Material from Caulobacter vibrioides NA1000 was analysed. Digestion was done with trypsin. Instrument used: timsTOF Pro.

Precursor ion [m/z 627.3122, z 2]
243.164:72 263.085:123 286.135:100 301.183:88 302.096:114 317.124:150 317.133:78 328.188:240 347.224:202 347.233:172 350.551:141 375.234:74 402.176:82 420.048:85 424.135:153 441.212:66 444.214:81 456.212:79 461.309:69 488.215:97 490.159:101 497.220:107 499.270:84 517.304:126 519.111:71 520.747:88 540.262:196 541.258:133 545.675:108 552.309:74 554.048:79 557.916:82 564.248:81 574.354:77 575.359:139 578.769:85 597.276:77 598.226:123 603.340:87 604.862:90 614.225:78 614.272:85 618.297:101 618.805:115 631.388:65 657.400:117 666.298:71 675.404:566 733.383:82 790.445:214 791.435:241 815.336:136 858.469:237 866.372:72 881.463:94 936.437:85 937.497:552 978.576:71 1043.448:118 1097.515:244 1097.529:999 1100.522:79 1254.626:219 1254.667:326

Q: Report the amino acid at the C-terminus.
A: Lysine, i.e. K.

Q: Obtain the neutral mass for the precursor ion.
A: 1252.610 Da; that is (m/z − 1.00728) times 2.

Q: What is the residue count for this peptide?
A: Peptide length = 12 residues.

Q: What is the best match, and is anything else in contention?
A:
#1 GVC[Carbamidomethyl]FDTGGISIK	0.99

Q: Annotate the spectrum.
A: {"b3": 317.124, "y3": 347.233, "y10-H2O++": 540.262, "y6": 574.354, "prec-H2O++": 618.297, "prec-NH3++": 618.805, "y7-H2O": 657.400, "y7": 675.404, "y9": 937.497, "y10": 1097.529}

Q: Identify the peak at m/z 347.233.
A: m/z 347.233 is assigned as y3, that is, the last 3 residues (SIK), charge 1+.

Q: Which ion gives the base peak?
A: For m/z 1097.529, the assignment is y10: the last 10 residues (CFDTGGISIK), charge 1+.

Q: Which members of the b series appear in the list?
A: b3.